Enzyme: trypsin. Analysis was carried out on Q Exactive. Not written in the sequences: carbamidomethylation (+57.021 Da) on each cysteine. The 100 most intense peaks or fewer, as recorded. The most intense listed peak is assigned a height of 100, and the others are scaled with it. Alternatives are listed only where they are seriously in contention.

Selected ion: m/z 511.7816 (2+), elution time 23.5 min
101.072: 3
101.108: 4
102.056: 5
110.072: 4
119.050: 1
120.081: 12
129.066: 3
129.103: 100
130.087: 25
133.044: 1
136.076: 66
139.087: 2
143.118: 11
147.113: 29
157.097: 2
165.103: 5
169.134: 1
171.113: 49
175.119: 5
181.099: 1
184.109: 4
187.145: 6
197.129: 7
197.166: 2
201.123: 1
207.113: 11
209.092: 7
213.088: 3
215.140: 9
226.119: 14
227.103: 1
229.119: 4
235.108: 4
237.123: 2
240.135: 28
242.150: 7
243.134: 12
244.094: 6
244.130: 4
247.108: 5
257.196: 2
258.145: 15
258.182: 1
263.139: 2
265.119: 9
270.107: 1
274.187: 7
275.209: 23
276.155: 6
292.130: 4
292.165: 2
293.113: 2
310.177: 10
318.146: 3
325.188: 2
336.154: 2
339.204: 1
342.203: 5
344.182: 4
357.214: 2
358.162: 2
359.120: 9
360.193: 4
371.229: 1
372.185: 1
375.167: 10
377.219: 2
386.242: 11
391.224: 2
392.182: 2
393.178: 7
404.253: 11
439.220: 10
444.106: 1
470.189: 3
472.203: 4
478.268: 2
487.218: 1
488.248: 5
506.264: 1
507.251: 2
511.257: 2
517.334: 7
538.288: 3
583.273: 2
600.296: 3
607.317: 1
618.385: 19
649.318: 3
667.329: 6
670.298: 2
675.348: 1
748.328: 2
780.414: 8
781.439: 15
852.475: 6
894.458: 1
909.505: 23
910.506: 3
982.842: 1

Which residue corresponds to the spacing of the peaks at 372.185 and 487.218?
Here the gap is 115.033, a match for aspartate (D) with its residue mass of 115.027.

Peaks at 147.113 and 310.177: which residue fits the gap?
Here the gap is 163.064, a match for tyrosine (Y) with its residue mass of 163.063.

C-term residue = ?
K = lysine.

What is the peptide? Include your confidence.
KNEDLIYK, probability 99%

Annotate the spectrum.
m/z 147.11: y1
m/z 310.18: y2
m/z 780.41: y6
m/z 894.46: y7
m/z 372.19: b3
m/z 487.22: b4
m/z 600.30: b5
m/z 129.10: y1-H2O
m/z 130.09: y1-NH3
m/z 292.17: y2-H2O
m/z 439.22: y7-NH3(2+)
m/z 226.12: b2-NH3
m/z 470.19: b4-NH3
m/z 235.11: b4-H2O(2+)
m/z 583.27: b5-NH3
m/z 101.11: a1
m/z 342.20: int. DLI
m/z 358.16: int. EDL
m/z 359.12: int. NED
m/z 472.20: int. NEDL
m/z 102.06: Imm-E
m/z 136.08: Imm-Y
Apparently also in the isolation window: LGAYTIEKK, 2+, precursor 511.80. Ions: b2 171.11, b3 242.15, y2 275.21, y3 404.25, b5 506.26, y4 517.33, y5 618.39, y8 909.51